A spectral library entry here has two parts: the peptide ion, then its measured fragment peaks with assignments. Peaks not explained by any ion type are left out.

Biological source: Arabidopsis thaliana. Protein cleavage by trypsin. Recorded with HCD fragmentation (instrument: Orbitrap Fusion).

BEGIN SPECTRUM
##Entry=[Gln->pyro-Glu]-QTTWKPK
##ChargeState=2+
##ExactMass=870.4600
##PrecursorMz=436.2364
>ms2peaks
<p m="244.165" h="100"/> <y2>
<p m="159.092" h="85"/> <imm(W)>
<p m="129.102" h="68"/> <y1-H2O>
<p m="372.260" h="53"/> <y3>
<p m="226.155" h="41"/> <y2-H2O>
<p m="84.081" h="36"/> <imm(K-NH3)>
<p m="74.060" h="35"/> <imm(T)>
<p m="558.338" h="29"/> <y4>
<p m="147.113" h="24"/> <y1>
<p m="330.197" h="16"/> <y5²⁺>
<p m="288.134" h="16"/> <internal TW>
<p m="260.139" h="14"/> <internal TW-CO>
<p m="130.086" h="14"/> <y1-NH3>
<p m="315.181" h="14"/> <internal WK>
<p m="185.092" h="13"/> <a2>
<p m="354.250" h="12"/> <y3-H2O>
<p m="472.218" h="12"/> <a4>
<p m="659.384" h="10"/> <y5>
<p m="84.044" h="9"/> <a1>
<p m="482.202" h="7"/> <b4-H2O>
<p m="195.077" h="6"/> <b2-H2O>
<p m="321.191" h="6"/> <y5-H2O²⁺>
<p m="296.124" h="6"/> <b3-H2O>
<p m="213.087" h="5"/> <b2>
<p m="725.357" h="5"/> <b6>
<p m="279.674" h="4"/> <y4²⁺>
<p m="355.234" h="4"/> <y3-NH3>
<p m="101.107" h="4"/> <imm(K)>
<p m="427.232" h="3"/> <precursor-H2O²⁺>
<p m="500.215" h="3"/> <b4>
<p m="227.139" h="2"/> <y2-NH3>
<p m="540.327" h="2"/> <y4-H2O>
END SPECTRUM
Probability correct: 99%

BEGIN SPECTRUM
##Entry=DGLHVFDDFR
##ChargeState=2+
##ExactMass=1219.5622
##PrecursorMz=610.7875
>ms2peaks
<p m="322.187" h="100"/> <y2>
<p m="110.071" h="50"/> <imm(H)>
<p m="699.308" h="37"/> <y5>
<p m="423.199" h="35"/> <b4>
<p m="798.377" h="29"/> <y6>
<p m="86.096" h="25"/> <imm(L/I)>
<p m="522.267" h="20"/> <b5>
<p m="175.118" h="16"/> <y1>
<p m="468.222" h="15"/> <y7²⁺>
<p m="437.214" h="13"/> <y3>
<p m="209.139" h="13"/> <internal HV-CO>
<p m="395.204" h="12"/> <a4>
<p m="237.133" h="12"/> <internal HV>
<p m="120.080" h="9"/> <imm(F)>
<p m="308.171" h="8"/> <internal GLH>
<p m="552.239" h="6"/> <y4>
<p m="305.162" h="5"/> <y2-NH3>
<p m="899.390" h="5"/> <b8>
<p m="171.112" h="5"/> <internal GL>
<p m="158.092" h="5"/> <y1-NH3>
<p m="784.369" h="4"/> <b7>
<p m="405.189" h="3"/> <b4-H2O>
END SPECTRUM
Probability correct: 99%

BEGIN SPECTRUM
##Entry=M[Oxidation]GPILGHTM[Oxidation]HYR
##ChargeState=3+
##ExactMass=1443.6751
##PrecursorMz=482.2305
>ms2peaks
<p m="515.750" h="100"/> <y8²⁺>
<p m="459.207" h="99"/> <y7²⁺>
<p m="110.071" h="93"/> <imm(H)>
<p m="659.326" h="72"/> <y5-CH4SO>
<p m="853.407" h="64"/> <y7-CH4SO>
<p m="460.901" h="64"/> <precursor-CH4SO³⁺>
<p m="175.119" h="63"/> <y1>
<p m="177.069" h="60"/> <a2>
<p m="917.403" h="57"/> <y7>
<p m="723.326" h="55"/> <y5>
<p m="475.241" h="55"/> <y3>
<p m="649.329" h="48"/> <y11²⁺>
<p m="966.491" h="48"/> <y8-CH4SO>
<p m="572.293" h="47"/> <y9²⁺>
<p m="620.818" h="46"/> <y10²⁺>
<p m="558.277" h="42"/> <y4-CH4SO>
<p m="205.064" h="38"/> <b2>
<p m="1030.491" h="33"/> <y8>
<p m="430.695" h="32"/> <y6²⁺>
<p m="268.167" h="31"/> <internal GPI>
<p m="860.386" h="31"/> <y6>
<p m="540.290" h="31"/> <y9-CH4SO²⁺>
<p m="796.390" h="30"/> <y6-CH4SO>
<p m="398.697" h="29"/> <y6-CH4SO²⁺>
<p m="506.747" h="29"/> <y8-H2O²⁺>
<p m="414.213" h="28"/> <y10³⁺>
<p m="338.184" h="28"/> <y2>
<p m="521.307" h="28"/> <b6-CH4SO>
<p m="421.689" h="27"/> <y6-H2O²⁺>
END SPECTRUM
Probability correct: 99%

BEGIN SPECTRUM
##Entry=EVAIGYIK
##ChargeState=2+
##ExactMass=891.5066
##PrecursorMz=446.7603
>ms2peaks
<p m="480.281" h="100"/> <y4>
<p m="86.096" h="91"/> <imm(L/I)>
<p m="201.123" h="75"/> <a2>
<p m="664.401" h="51"/> <y6>
<p m="157.133" h="39"/> <internal AI-CO>
<p m="260.197" h="36"/> <y2>
<p m="147.113" h="32"/> <y1>
<p m="593.365" h="29"/> <y5>
<p m="334.176" h="20"/> <internal IGY>
<p m="405.213" h="19"/> <internal AIGY>
<p m="136.076" h="17"/> <imm(Y)>
<p m="129.102" h="16"/> <y1-H2O>
<p m="130.086" h="14"/> <y1-NH3>
<p m="242.150" h="13"/> <internal AIG>
<p m="221.092" h="13"/> <internal GY>
<p m="211.108" h="12"/> <b2-H2O>
<p m="193.097" h="12"/> <internal GY-CO>
<p m="185.129" h="11"/> <internal AI>
<p m="229.118" h="11"/> <b2>
<p m="423.260" h="9"/> <y3>
<p m="282.146" h="8"/> <b3-H2O>
<p m="84.044" h="8"/> <imm(E-H2O)>
<p m="102.055" h="7"/> <a1>
<p m="84.081" h="7"/> <imm(K-NH3)>
<p m="242.186" h="6"/> <y2-H2O>
<p m="452.252" h="4"/> <b5-H2O>
<p m="395.230" h="4"/> <b4-H2O>
<p m="171.113" h="3"/> <internal VA>
<p m="300.156" h="3"/> <b3>
END SPECTRUM
Probability correct: 99%

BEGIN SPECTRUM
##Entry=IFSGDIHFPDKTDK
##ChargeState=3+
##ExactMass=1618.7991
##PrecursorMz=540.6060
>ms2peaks
<p m="233.165" h="100"/> <a2>
<p m="120.080" h="57"/> <imm(F)>
<p m="261.160" h="22"/> <b2>
<p m="703.360" h="22"/> <y6>
<p m="680.830" h="21"/> <y12²⁺ iso1>
<p m="754.364" h="19"/> <y13²⁺ iso1>
<p m="680.329" h="17"/> <y12²⁺>
<p m="850.427" h="15"/> <y7>
<p m="753.863" h="13"/> <y13²⁺>
<p m="129.102" h="8"/> <y1-H2O>
<p m="260.088" h="7"/> <internal SGD>
<p m="494.249" h="7"/> <y8²⁺>
<p m="110.071" h="6"/> <imm(H)>
<p m="491.279" h="6"/> <y4>
<p m="987.477" h="6"/> <y8>
<p m="345.177" h="5"/> <y3-H2O>
<p m="363.189" h="4"/> <y3>
<p m="251.151" h="4"/> <internal IH>
<p m="407.156" h="4"/> <internal FSGD>
<p m="285.133" h="3"/> <internal HF>
<p m="147.112" h="3"/> <y1>
<p m="262.138" h="3"/> <y2>
<p m="671.324" h="3"/> <b12-NH3²⁺>
<p m="217.081" h="3"/> <internal TD>
<p m="550.790" h="3"/> <y9²⁺>
<p m="557.254" h="3"/> <internal PDKTD>
<p m="685.350" h="3"/> <y6-H2O>
<p m="341.183" h="3"/> <internal PDK>
<p m="130.086" h="3"/> <y1-NH3>
END SPECTRUM
Probability correct: 99%

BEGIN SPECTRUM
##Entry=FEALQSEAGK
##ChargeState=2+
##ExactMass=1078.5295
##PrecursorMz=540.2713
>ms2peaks
<p m="120.081" h="100"/> <imm(F)>
<p m="249.123" h="77"/> <a2>
<p m="803.423" h="71"/> <y8>
<p m="277.118" h="62"/> <b2>
<p m="491.246" h="28"/> <y5>
<p m="348.155" h="26"/> <b3>
<p m="732.387" h="26"/> <y7>
<p m="619.304" h="23"/> <y6>
<p m="275.171" h="17"/> <y3>
<p m="129.102" h="13"/> <y1-H2O>
<p m="86.096" h="13"/> <imm(L/I)>
<p m="602.278" h="13"/> <y6-NH3>
<p m="201.087" h="12"/> <internal EA>
<p m="932.460" h="12"/> <y9>
<p m="204.135" h="9"/> <y2>
<p m="102.055" h="7"/> <imm(E)>
<p m="101.071" h="7"/> <imm(Q)>
<p m="147.112" h="7"/> <y1>
<p m="404.214" h="7"/> <y4>
<p m="157.133" h="6"/> <internal AL-CO>
<p m="313.188" h="6"/> <internal ALQ>
<p m="84.081" h="6"/> <imm(K-NH3)>
<p m="914.460" h="5"/> <y9-H2O>
<p m="185.128" h="5"/> <internal AL>
<p m="130.087" h="5"/> <y1-NH3>
<p m="129.066" h="4"/> <internal AG>
<p m="601.291" h="4"/> <y6-H2O>
<p m="386.202" h="4"/> <y4-H2O>
<p m="84.044" h="4"/> <imm(E-H2O)>
<p m="186.123" h="4"/> <y2-H2O>
<p m="345.139" h="3"/> <internal QSE>
<p m="242.149" h="2"/> <internal LQ>
END SPECTRUM
Probability correct: 99%